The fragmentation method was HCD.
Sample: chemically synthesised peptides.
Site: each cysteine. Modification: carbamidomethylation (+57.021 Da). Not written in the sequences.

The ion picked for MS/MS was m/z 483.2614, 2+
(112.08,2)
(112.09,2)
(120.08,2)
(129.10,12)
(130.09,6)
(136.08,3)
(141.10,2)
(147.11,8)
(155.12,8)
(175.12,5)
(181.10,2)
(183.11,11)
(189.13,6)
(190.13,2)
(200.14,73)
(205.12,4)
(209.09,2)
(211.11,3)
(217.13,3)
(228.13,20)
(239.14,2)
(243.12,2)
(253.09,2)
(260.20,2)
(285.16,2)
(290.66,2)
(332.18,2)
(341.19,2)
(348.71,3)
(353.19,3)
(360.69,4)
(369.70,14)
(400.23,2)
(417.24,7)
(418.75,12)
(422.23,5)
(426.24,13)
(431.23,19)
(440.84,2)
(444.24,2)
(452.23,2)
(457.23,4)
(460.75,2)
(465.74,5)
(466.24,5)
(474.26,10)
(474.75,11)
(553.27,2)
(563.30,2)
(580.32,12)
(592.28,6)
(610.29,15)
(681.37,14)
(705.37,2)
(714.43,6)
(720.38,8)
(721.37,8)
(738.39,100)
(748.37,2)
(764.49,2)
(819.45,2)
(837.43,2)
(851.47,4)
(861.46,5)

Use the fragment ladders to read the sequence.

The precursor ion at m/z 483.2614 carries charge 2+, so its neutral mass is 964.508 Da.

Starting from water plus a proton (19.018), the y series reads from the C-terminus:
y1 147.11: +128.09 = K
y? 580.32: +433.21 = a gap, left open
y? 681.37: +101.05 = T
y? 738.39: +57.02 = G
y? 851.47: +113.08 = L/I
From the final y ion to the whole peptide (MH+): 114.05 = N

The b ladder begins at 1.007 (a proton) and is read from the N-terminus:
b2 228.13: +227.12 = possibly A + R, or L/I + N, or Q + V
b3 285.16: +57.03 = G

These steps get as far as NLGT[433.21]K, leaving the gaps open. Any L could be I.

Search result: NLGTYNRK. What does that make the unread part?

433.21 = YNR (calculated 433.207)
Whole peptide: calculated 964.509 Da, measured 964.508.

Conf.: almost certain, 98%
Annotated peaks:
- 738.39: y6
- 200.14: a2
- 228.13: b2
- 681.37: y5
- 369.70: y6^2
- 426.24: y7^2
- 580.32: y4
- 129.10: y1-H2O
- 474.75: precursor-NH3^2
- 474.26: precursor-H2O^2
- 147.11: y1
- 721.37: y6-NH3
- 720.38: y6-H2O
- 417.24: y7-H2O^2
- 130.09: y1-NH3
- 360.69: y6-H2O^2
- 851.47: y7
- 136.08: imm Y
- 211.11: b2-NH3
- 341.19: y5^2
- 112.09: imm R-NH3
- 563.30: y4-NH3
- 285.16: b3
- 400.23: y3-NH3
- 332.18: y5-H2O^2
- 290.66: y4^2